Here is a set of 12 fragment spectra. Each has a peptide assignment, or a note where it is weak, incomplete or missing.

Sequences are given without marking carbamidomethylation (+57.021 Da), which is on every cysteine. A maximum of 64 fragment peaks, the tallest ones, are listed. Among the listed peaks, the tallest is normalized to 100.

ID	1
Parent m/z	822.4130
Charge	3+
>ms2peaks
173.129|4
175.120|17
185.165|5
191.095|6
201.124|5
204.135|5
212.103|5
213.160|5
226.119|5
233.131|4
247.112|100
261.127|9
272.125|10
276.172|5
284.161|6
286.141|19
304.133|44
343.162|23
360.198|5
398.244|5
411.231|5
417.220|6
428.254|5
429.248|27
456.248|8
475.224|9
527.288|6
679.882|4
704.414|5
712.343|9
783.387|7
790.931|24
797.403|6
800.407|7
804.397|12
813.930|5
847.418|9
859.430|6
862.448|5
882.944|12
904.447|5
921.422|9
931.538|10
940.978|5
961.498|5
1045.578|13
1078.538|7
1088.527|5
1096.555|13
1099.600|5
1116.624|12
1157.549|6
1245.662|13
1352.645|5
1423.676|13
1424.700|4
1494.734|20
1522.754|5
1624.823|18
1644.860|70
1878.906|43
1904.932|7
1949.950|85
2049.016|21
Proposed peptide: AAEAIAPTHPHPGVESGAANAVLGPM, probability 99%
PTMs: none; Calculated mass: 2464.2169 Da; Cleavages seen: 14 of 25; Species: Streptomyces rimosus
Peak identities: 247.11 [y2], 1949.95 [b21], 304.13 [y3], 1878.91 [b20], 343.16 [b4], 2049.02 [b22], 286.14 [int GVE], 1096.56 [b11], 882.94 [b19^2+], 272.13 [b3], 847.42 [b18^2+], 456.25 [b5], 1078.54 [b11-18], 783.39 [b16^2+], 527.29 [b6], 417.22 [y4], 1352.65 [y15-17], 213.16 [int VL], 862.45 [b9], 185.17 [int VL-28], 398.24 [int NAVL], 428.25 [a5]

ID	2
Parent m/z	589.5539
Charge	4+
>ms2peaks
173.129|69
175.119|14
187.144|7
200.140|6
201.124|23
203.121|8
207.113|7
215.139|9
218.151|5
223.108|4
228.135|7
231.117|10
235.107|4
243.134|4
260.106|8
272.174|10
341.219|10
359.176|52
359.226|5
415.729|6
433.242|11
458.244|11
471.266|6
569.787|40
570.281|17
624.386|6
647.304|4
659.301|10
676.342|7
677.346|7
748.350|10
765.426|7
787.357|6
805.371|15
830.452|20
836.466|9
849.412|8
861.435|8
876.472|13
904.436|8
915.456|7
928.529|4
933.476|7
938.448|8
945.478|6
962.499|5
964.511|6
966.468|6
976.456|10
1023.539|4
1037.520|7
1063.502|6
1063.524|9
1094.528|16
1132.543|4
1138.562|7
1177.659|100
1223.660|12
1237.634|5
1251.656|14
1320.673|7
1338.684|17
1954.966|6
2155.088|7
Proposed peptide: TVTVGVRPEHFDIVEQN(+0.98)GSAAK, probability 85% or another sequence or form, probability 15%
PTMs: deamidation on N17; Calculated mass: 2354.1866 Da; Cleavages seen: 8 of 21; Species: Streptomyces rimosus
Peak identities: 173.13 [a2], 201.12 [b2], 1338.68 [b12], 805.37 [y8], 1223.66 [b11], 433.24 [y5], 659.30 [y7-17], 904.44 [y9], 2155.09 [y20], 1320.67 [b12-18], 1954.97 [y18], 787.36 [y8-18], 200.14 [y2-18], 218.15 [y2], 1132.54 [y11]

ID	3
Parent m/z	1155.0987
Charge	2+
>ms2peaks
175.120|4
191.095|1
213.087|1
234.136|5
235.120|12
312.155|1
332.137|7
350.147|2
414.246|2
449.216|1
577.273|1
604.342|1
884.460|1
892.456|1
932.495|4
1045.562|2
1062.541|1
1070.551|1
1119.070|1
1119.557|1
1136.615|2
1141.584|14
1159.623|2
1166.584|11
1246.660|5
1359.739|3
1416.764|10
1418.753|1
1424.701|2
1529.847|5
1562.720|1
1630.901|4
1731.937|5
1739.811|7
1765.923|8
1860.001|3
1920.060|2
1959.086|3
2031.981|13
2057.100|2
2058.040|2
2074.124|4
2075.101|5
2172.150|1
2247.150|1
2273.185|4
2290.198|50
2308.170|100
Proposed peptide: HPDVQTTLGLSNISFGLNPAAR selected as M+1, probability 90%
PTMs: none; Calculated mass: 2307.1971 Da; Cleavages seen: 13 of 21; Species: Streptomyces rimosus
Peak identities: 235.12 [b2], 1416.76 [y14], 332.14 [b3-18], 1246.66 [y12], 1731.94 [y17], 1529.85 [y15], 1630.90 [y16], 175.12 [y1], 932.50 [y9], 1959.09 [y19], 1359.74 [y13], 1860.00 [y18], 414.25 [y4], 1159.62 [y11], 350.15 [b3], 312.16 [int PDV], 577.27 [b5], 449.22 [b4], 892.46 [b8]

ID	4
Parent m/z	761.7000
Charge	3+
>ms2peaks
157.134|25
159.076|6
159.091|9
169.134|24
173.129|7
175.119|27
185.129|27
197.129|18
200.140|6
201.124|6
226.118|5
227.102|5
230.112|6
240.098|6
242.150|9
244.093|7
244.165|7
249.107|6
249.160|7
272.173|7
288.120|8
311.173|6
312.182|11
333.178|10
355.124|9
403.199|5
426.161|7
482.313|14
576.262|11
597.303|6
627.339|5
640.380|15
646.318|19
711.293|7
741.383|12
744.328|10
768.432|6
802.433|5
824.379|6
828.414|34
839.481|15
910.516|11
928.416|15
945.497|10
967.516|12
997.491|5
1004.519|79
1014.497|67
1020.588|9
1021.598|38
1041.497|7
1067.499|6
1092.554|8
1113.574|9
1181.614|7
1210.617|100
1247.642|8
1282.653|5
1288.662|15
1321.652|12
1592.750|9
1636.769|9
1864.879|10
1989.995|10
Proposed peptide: EQDAIDQETAEAAAAQGTPLPR selected as M+1, probability 90%
PTMs: none; Calculated mass: 2281.0822 Da; Cleavages seen: 8 of 21
Peak identities: 175.12 [y1], 839.48 [y8], 640.38 [y6], 482.31 [y4], 910.52 [y9], 312.18 [y6-17^2+], 355.12 [b3-18], 272.17 [y2], 426.16 [b4-18], 1181.61 [y12], 768.43 [y7], 240.10 [b2-18], 230.11 [a2]

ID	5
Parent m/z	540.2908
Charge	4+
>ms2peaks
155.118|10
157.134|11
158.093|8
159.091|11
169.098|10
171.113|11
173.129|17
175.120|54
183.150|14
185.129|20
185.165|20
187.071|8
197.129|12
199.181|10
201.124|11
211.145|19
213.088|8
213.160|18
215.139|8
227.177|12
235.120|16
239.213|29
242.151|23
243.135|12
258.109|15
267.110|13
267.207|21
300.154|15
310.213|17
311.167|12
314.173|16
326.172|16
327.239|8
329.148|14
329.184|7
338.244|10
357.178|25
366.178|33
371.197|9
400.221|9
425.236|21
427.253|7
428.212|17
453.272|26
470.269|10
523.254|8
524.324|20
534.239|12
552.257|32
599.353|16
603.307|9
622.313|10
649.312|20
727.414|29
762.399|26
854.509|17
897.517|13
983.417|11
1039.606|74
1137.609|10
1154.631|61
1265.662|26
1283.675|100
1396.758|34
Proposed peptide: EHVWPLIEN(+0.98)GQVRPIVDR, probability 95%
PTMs: deamidation on N9; Calculated mass: 2157.1331 Da; Cleavages seen: 10 of 17; Species: Streptomyces rimosus
Peak identities: 1283.68 [y11], 1039.61 [y9], 1154.63 [y10], 175.12 [y1], 1396.76 [y12], 366.18 [b3], 552.26 [b4], 762.40 [b6], 1265.66 [y11-18], 453.27 [int PLIE], 185.17 [int IV-28], 649.31 [b5], 211.15 [int PL], 213.16 [int IV], 310.21 [int PIV], 599.35 [y5], 183.15 [int PL-28], 267.11 [b2], 243.14 [int IE], 227.18 [int LI], 159.09 [imm. W], 199.18 [int LI-28], 1137.61 [y10-17], 158.09 [y1-17], 215.14 [int IE-28]

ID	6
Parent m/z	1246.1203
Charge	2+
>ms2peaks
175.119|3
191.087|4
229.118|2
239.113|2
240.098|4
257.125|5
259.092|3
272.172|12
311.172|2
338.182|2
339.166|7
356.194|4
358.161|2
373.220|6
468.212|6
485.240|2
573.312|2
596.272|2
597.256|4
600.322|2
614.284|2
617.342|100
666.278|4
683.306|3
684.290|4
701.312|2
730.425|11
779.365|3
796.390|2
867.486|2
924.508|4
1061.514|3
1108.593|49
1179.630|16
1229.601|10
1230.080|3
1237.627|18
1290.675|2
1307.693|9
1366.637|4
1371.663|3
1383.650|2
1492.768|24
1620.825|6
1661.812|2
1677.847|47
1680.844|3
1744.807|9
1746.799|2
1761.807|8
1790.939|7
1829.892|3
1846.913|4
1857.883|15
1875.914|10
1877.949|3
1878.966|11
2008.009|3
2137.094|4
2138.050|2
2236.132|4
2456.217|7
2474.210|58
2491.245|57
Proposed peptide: QQVEESIGQGQQAPSGHIPFTPR, probability 75% or another sequence or form, probability 25%
Peak identities: 617.34 [y5], 2491.25 [parent], 1108.59 [y10], 1677.85 [y16], 1492.77 [y14], 1179.63 [y11], 1857.88 [b18-17], 272.17 [y2], 730.43 [y6], 1307.69 [y12], 1744.81 [b17-17], 1761.81 [b17], 1790.94 [y17], 339.17 [b3-17], 468.21 [b4-17], 1620.83 [y15], 373.22 [y3], 257.13 [b2], 924.51 [y8], 240.10 [b2-17], 684.29 [b6-17], 356.19 [b3], 597.26 [b5-17], 1366.64 [b13-17], 1877.95 [y18], 175.12 [y1], 683.31 [b6-18], 259.09 [int EE], 229.12 [int VE], 596.27 [b5-18], 867.49 [y7], 1383.65 [b13], 614.28 [b5], 701.31 [b6], 358.16 [int VEE], 485.24 [b4], 600.32 [y5-17], 796.39 [b7-18], 239.11 [b2-18], 338.18 [b3-18]

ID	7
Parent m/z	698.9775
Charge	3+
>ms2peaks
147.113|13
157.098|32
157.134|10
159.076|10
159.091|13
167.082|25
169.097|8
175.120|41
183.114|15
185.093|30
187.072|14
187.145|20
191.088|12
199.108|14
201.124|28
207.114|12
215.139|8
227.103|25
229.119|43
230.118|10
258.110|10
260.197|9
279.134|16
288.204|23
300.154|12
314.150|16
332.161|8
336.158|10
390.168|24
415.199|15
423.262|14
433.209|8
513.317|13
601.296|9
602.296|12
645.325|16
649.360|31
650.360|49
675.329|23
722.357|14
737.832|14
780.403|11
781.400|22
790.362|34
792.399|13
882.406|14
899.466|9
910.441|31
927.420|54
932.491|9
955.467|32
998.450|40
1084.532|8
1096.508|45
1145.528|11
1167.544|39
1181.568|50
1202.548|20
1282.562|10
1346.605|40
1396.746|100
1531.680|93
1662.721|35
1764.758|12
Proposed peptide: PSFTMGGAGSGFAHDEEELR, probability 99%
PTMs: none; Calculated mass: 2093.9113 Da; Cleavages seen: 14 of 19; Species: Streptomyces rimosus
Peak identities: 1531.68 [y15], 927.42 [y7], 175.12 [y1], 1346.61 [y12], 998.45 [y8], 1662.72 [y16], 790.36 [y6], 157.10 [a2], 185.09 [b2], 167.08 [b2-18], 288.20 [y2], 675.33 [y5], 1202.55 [y10], 314.15 [b3-18], 415.20 [b4-18], 737.83 [y14^2+], 1145.53 [y9], 336.16 [int SFT], 433.21 [b4], 332.16 [b3]

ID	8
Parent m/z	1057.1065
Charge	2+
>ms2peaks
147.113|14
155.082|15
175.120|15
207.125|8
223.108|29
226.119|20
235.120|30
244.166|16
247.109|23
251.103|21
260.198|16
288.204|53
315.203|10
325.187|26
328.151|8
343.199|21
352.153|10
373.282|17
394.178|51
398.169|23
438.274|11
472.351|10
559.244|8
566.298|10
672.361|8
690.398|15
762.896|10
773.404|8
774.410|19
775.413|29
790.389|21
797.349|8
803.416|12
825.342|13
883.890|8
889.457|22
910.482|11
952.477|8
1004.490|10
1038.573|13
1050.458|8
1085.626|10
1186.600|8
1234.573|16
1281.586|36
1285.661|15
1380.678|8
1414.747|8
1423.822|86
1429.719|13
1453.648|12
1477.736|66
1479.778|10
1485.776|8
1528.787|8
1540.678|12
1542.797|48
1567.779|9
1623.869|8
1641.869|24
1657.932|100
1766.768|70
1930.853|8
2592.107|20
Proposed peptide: IAGTIPHPIQGEEAAGVVLLK, probability 99%
PTMs: none; Calculated mass: 2112.1943 Da; Cleavages seen: 11 of 20; Species: Streptomyces rimosus
Peak identities: 1657.93 [y16], 1423.82 [y14], 1542.80 [b16], 325.19 [b4-18], 1641.87 [b17], 343.20 [b4], 373.28 [y3], 260.20 [y2], 690.40 [b7], 147.11 [y1], 438.27 [b5-18], 315.20 [a4], 472.35 [y4], 762.90 [b16-18^2+], 1623.87 [b17-18], 672.36 [b13^2+], 1414.75 [b14], 1485.78 [b15]

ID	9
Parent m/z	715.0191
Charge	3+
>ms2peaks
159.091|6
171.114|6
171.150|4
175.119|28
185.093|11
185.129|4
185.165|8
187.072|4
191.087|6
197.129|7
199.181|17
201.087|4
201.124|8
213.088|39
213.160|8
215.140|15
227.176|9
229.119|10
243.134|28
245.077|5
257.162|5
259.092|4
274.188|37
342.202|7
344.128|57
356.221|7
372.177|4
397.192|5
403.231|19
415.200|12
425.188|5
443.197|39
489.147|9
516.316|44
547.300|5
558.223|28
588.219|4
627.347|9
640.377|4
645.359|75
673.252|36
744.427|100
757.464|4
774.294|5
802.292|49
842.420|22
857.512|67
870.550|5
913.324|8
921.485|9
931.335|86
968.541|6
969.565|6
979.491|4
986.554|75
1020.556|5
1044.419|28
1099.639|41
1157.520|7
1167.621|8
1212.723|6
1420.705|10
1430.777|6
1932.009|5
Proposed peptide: (+26.02)-ADMVDDEEILELVELEVR, probability 90%
PTMs: an acetaldehyde adduct on the N-terminus; Calculated mass: 2142.0402 Da; Cleavages seen: 16 of 17; Species: Streptomyces rimosus
Peak identities: 744.43 [y6], 931.34 [b8], 986.55 [y8], 645.36 [y5], 857.51 [y7], 344.13 [b3], 802.29 [b7], 516.32 [y4], 1099.64 [y9], 213.09 [b2], 443.20 [b4], 274.19 [y2], 673.25 [b6], 1044.42 [b9], 175.12 [y1], 558.22 [b5], 243.13 [int EI], 842.42 [y14-17^2+], 403.23 [y3], 199.18 [int IL-28], 215.14 [int EI-28], 415.20 [a4], 185.09 [a2], 229.12 [int VE], 627.35 [y5-18], 227.18 [int IL], 489.15 [int DDEE], 201.12 [int VE-28], 185.17 [int LV-28], 913.32 [b8-18], 213.16 [int LV], 342.20 [int ELV], 356.22 [int EIL], 1212.72 [y10], 968.54 [y8-18], 245.08 [int DE], 257.16 [y2-17], 425.19 [b4-18], 774.29 [a7], 259.09 [int EE], 372.18 [int EEI]

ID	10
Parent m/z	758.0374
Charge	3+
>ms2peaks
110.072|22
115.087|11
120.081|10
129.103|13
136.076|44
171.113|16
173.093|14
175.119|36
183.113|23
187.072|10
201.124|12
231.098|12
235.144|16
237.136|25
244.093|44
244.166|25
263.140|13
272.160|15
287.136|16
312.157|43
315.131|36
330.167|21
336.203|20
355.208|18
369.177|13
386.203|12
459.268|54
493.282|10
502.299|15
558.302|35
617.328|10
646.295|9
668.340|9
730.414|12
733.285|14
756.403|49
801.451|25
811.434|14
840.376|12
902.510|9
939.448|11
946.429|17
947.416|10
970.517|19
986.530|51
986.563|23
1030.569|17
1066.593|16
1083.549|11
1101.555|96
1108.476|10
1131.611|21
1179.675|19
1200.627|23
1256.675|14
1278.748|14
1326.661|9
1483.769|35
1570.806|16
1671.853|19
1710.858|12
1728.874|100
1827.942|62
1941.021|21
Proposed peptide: PQAGQSVYDPCVGSGGMLIHAK, probability 45% or another sequence or form, probability 55%
Peak identities: 136.08 [imm. Y], 110.07 [imm. H], 970.52 [y10], 355.21 [y3], 946.43 [b9], 129.10 [y1-18], 201.12 [y2-17], 1326.66 [y13], 668.34 [b7]

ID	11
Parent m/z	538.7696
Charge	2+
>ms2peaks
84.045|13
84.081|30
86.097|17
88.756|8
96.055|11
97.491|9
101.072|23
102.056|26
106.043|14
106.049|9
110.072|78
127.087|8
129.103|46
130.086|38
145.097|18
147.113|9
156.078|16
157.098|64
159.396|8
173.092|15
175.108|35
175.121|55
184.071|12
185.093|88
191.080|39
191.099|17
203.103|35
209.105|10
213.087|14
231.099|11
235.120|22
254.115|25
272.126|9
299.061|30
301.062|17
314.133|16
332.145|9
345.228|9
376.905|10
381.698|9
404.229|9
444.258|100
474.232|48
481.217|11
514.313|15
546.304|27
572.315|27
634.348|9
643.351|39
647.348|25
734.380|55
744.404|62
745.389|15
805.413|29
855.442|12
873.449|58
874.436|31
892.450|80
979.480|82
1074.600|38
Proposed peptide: TTETAQPATR selected as M+1, probability 90%
PTMs: none; Calculated mass: 1074.5306 Da; Cleavages seen: 6 of 9; Species: Streptomyces rimosus
Peak identities: 444.26 [y4], 185.09 [b2-18], 744.40 [y7], 873.45 [y8], 175.12 [y1], 643.35 [y6], 203.10 [b2], 175.11 [a2], 572.32 [y5], 102.06 [imm. E], 101.07 [imm. Q], 314.13 [b3-18], 84.05 [imm. E-18], 855.44 [y8-18], 332.15 [b3]

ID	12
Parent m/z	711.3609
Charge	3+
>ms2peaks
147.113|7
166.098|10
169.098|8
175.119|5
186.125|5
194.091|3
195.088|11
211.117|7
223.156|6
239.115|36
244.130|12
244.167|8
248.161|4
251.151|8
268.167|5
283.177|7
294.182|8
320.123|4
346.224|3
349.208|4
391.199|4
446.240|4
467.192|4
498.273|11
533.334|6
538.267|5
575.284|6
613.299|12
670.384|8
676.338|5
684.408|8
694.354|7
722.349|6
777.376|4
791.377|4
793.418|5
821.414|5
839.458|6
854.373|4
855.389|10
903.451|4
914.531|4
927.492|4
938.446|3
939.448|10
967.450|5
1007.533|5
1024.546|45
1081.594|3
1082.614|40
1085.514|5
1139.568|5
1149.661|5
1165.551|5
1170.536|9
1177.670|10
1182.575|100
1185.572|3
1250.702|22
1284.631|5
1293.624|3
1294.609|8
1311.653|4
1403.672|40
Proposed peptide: PGKYEFVEGTPEQHALTTK, probability 99%
PTMs: none; Calculated mass: 2131.0586 Da; Cleavages seen: 12 of 18; Species: Streptomyces rimosus
Peak identities: 1024.55 [y9], 1294.61 [y12-17], 670.38 [y6], 694.35 [a6], 283.18 [b3], 147.11 [y1], 575.28 [b5], 533.33 [y5], 722.35 [b6], 676.34 [int PEQHAL], 821.41 [b7], 791.38 [b14-18^2+], 446.24 [b4], 349.21 [y3], 248.16 [y2], 927.49 [y8], 1311.65 [y12], 1293.62 [y12-18]

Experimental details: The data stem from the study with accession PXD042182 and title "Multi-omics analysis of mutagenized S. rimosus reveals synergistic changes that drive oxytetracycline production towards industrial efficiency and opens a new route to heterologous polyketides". The sample is from Streptomyces rimosus subsp. rimosus. The protease here was trypsin. MS/MS acquired on Q Exactive HF. Fragments with a clear isotope pattern were recalculated as singly charged ions.